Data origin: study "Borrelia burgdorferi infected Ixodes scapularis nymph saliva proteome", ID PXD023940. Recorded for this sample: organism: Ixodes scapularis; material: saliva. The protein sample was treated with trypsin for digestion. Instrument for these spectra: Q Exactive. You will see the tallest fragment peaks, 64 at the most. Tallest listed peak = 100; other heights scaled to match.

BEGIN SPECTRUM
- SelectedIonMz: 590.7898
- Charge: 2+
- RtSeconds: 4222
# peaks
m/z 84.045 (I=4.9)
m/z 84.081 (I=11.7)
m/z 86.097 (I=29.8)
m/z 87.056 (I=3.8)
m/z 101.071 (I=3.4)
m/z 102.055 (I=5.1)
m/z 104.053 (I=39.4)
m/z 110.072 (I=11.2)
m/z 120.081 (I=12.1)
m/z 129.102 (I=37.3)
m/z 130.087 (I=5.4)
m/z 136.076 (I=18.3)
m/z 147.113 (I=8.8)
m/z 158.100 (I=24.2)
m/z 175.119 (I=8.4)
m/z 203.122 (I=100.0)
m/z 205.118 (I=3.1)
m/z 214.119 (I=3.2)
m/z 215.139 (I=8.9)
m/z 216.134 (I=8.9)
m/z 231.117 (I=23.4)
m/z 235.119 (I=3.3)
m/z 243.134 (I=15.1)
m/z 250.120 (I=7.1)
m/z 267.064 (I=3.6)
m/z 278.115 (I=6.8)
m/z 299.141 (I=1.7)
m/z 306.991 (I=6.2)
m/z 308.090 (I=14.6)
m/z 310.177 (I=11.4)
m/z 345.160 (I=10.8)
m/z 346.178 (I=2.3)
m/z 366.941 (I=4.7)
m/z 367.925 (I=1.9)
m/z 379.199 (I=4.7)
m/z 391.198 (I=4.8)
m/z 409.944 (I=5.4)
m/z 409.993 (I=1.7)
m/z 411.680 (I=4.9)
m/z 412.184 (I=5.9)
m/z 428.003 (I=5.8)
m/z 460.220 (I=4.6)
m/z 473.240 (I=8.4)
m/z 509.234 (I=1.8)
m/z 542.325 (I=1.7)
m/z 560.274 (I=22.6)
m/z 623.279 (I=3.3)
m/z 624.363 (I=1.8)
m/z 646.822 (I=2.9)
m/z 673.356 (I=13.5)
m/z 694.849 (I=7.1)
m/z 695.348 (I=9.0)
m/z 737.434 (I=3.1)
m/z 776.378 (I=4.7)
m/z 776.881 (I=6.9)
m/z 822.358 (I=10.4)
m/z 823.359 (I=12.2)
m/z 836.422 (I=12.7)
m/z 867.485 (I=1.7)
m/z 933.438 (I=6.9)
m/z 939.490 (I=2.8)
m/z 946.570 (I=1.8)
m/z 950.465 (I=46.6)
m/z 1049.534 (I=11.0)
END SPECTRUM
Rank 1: MVNYISYYK - 99%
Mods: none | Calculated mass: 1179.5634 Da | Error: +1.4 ppm | Intensity explained: 64% | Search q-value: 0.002 | Observed mass: 1179.565 Da | Order not shown by the fragments: none
Assignments:
84.081: Imm-K-NH3
86.097: Imm-L/I
87.056: Imm-N
104.053: Imm-M
129.102: y1-H2O
130.087: y1-NH3
136.076: Imm-Y
147.113: y1
203.122: a2
214.119: VN internal
231.117: b2
250.120: NY-CO internal
278.115: NY internal
310.177: y2
345.160: b3
391.198: NYI internal
473.240: y3
560.274: y4
673.356: y5
836.422: y6
933.438: y7-NH3
950.465: y7
1049.534: y8